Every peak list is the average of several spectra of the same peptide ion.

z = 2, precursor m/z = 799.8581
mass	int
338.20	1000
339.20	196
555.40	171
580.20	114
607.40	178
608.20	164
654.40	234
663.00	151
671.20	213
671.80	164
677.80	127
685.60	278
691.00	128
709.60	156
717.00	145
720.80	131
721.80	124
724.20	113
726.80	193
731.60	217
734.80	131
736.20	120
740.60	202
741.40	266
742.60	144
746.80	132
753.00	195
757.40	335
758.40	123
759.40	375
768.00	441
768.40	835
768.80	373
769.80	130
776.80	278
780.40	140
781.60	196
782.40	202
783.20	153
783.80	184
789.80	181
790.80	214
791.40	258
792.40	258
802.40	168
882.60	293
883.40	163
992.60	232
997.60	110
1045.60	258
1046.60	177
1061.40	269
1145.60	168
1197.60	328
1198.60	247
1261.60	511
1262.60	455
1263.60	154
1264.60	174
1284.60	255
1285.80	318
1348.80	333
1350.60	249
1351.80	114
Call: HIGM(+15.99)VYSGMGPDYR, 80%; else HIGMVYSGM(+15.99)GPDYR, 10%
These differ only in where the modification sits.
Identified fragments, taking the likeliest candidate: {"338.20": "y2+", "607.40": "y5+", "731.60": "y13++", "882.60": "y8+", "883.40": "y8+ M+1", "992.60": "b9+", "1045.60": "y9+", "1046.60": "y9+ M+1", "1261.60": "b12+", "1262.60": "b12+ M+1", "1348.80": "y12+"}

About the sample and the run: Organism: Danio rerio. Ions fragmented via CID. Expect fragment mass errors of up to 0.5 m/z.